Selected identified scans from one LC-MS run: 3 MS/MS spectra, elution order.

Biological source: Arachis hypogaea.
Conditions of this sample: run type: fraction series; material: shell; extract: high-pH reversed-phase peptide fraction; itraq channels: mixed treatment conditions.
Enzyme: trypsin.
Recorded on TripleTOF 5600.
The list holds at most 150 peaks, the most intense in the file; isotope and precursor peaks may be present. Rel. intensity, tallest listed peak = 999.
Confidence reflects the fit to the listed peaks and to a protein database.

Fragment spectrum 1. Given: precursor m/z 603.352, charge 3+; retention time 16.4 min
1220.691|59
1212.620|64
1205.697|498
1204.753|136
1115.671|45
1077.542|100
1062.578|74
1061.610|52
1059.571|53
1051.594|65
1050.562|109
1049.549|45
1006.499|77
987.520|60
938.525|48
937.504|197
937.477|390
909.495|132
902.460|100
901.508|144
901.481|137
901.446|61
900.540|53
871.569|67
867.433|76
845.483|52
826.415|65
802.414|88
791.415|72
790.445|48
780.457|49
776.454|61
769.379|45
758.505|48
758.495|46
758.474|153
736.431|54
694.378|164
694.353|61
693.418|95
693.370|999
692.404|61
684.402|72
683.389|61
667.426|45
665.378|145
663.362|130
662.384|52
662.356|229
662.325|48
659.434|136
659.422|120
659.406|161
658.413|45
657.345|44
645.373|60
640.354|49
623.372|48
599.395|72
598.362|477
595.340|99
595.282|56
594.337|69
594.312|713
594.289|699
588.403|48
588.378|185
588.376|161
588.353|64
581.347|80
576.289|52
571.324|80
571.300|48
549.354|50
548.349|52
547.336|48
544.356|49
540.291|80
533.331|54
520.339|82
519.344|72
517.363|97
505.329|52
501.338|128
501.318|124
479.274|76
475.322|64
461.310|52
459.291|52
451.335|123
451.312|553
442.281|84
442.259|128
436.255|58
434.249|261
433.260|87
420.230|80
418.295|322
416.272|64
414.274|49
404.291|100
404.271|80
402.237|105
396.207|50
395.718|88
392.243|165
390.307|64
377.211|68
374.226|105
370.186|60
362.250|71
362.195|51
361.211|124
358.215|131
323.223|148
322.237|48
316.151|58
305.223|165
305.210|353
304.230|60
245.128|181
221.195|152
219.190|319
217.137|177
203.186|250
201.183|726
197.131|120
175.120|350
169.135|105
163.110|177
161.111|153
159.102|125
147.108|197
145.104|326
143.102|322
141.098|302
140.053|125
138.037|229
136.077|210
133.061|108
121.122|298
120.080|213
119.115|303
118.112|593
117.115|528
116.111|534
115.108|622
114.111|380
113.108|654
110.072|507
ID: (itraq8)-SSDVPFIVAHK(itraq8)
Match probability: 99%
Competing matches: none
Modified residues: an iTRAQ 8-plex tag on the N-terminus and an iTRAQ 8-plex tag on K11 | Calculated monoisotopic mass: 1807.0453 Da | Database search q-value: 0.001 | Measured neutral mass: 1807.034 Da | Peptide ends: one end was not made by the enzyme
Fragment ions:
693.370 b4
594.312 b3
113.108 tag reporter
115.108 tag reporter
118.112 tag reporter
451.312 y1
116.111 tag reporter
117.115 tag reporter
110.072 Imm-H
114.111 tag reporter
305.210 tag ion
119.115 tag reporter
121.122 tag reporter
937.504 b6
588.378 y2
392.243 b1
694.378 b4 M+1
758.474 y4
665.378 a4
909.495 a6
501.318 y6-NH3^2
659.422 y3
1050.562 b7
479.274 b2
871.569 y5
1220.691 b9
576.289 b3-H2O
1115.671 y7

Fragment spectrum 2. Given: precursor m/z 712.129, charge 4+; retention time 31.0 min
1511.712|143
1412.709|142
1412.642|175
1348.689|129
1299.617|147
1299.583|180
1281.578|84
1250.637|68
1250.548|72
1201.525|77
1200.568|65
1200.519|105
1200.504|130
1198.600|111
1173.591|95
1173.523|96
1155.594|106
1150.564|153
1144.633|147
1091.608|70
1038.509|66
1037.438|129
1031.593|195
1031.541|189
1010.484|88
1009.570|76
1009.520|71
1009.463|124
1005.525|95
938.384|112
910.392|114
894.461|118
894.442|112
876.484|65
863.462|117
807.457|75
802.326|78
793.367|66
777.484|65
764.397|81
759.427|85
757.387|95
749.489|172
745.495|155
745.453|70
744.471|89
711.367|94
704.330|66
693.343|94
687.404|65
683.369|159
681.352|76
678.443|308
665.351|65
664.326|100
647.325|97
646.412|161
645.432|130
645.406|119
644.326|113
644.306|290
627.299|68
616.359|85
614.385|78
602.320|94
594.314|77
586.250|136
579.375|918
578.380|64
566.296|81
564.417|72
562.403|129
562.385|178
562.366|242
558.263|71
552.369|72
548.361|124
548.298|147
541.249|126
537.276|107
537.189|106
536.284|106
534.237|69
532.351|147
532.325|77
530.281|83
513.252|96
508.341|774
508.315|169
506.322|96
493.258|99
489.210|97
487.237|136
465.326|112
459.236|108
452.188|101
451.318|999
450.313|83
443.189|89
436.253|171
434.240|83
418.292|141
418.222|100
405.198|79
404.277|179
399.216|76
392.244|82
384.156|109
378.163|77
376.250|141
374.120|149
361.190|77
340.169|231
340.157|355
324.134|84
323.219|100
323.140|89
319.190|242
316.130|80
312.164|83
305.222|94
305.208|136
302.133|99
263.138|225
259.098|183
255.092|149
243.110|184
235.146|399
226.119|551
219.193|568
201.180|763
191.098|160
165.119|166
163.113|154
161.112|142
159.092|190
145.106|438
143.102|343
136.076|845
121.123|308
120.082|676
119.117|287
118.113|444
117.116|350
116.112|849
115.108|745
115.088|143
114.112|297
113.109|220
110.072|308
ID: VYDEELQEGHVLVVPQNFAVAGK(itraq8)
Match probability: 90%
Competing matches: none
Modified residues: an iTRAQ 8-plex tag on K23 | Calculated monoisotopic mass: 2844.4965 Da | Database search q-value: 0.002 | Measured neutral mass: 2844.487 Da
Fragment ions:
451.318 y1
579.375 y3
116.112 tag reporter
136.076 Imm-Y
508.341 y2
115.108 tag reporter
118.113 tag reporter
235.146 a2
117.116 tag reporter
121.123 tag reporter
678.443 y4
110.072 Imm-H
114.112 tag reporter
119.117 tag reporter
263.138 b2
113.109 tag reporter
1299.583 b11
1412.642 b12
749.489 y5
374.120 internal DEE
1511.712 b13
1200.519 b10
452.188 internal QEGH
1281.578 b11-H2O
1201.525 b10 M+1
378.163 b3
558.263 internal PQNFA

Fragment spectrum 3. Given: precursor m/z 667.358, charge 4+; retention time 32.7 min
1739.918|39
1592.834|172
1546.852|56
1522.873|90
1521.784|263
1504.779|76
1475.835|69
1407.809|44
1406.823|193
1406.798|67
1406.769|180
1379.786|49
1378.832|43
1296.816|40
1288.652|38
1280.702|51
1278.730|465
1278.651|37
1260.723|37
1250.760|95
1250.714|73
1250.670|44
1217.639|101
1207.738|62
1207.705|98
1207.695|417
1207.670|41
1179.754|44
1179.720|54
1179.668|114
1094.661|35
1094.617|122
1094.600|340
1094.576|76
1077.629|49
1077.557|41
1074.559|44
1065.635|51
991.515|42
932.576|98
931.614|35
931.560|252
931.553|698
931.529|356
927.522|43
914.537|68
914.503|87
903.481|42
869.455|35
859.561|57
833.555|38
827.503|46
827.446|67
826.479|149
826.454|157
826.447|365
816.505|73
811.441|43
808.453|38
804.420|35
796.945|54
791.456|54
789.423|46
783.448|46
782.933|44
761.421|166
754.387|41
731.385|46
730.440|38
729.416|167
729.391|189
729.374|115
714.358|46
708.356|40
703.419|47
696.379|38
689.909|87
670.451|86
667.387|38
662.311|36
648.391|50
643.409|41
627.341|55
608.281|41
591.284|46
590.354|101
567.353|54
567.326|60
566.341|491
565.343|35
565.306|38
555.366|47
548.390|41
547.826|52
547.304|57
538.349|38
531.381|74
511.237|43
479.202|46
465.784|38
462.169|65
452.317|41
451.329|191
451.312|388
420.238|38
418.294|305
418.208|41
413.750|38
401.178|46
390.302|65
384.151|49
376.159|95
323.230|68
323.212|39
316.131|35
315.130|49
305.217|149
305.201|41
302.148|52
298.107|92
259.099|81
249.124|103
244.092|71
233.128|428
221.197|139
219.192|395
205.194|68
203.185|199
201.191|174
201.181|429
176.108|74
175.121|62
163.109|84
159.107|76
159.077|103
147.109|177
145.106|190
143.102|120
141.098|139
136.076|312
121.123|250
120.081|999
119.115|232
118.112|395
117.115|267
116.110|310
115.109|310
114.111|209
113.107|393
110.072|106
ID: (itraq8)-LLREDYLAQN(deam)AFTPYDK(itraq8)
Match probability: 85%
Competing matches: (itraq8)-LLREDYLAQ(deam)NAFTPYDK(itraq8) - 5%; (itraq8)-LLREDYLAQNAFTPYDK(itraq8) as its M+1 isotope - 5%
Modified residues: an iTRAQ 8-plex tag on the N-terminus, deamidation on N10 and an iTRAQ 8-plex tag on K17 | Calculated monoisotopic mass: 2665.4213 Da | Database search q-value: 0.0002 | Measured neutral mass: 2665.403 Da
Fragment ions for the leading candidate:
931.553 b5
566.341 y2
1278.730 b8
1207.695 b7
118.112 tag reporter
113.107 tag reporter
451.312 y1
136.076 Imm-Y
115.109 tag reporter
116.110 tag reporter
418.294 b1
117.115 tag reporter
121.123 tag reporter
119.115 tag reporter
114.111 tag reporter
1592.834 b11
729.416 y3
761.421 b10^2
826.454 y4
1094.617 b6
670.451 b3-NH3
1504.779 b10-NH3
531.381 b2
914.537 b5-NH3
1406.798 b9
390.302 a1
796.945 b11^2
315.130 internal AQN(deam)
401.178 internal RED
1407.809 b9 M+1
1074.559 y6
927.522 y5
452.317 y1 M+1
1739.918 b12
808.453 y4-H2O
1260.723 b8-H2O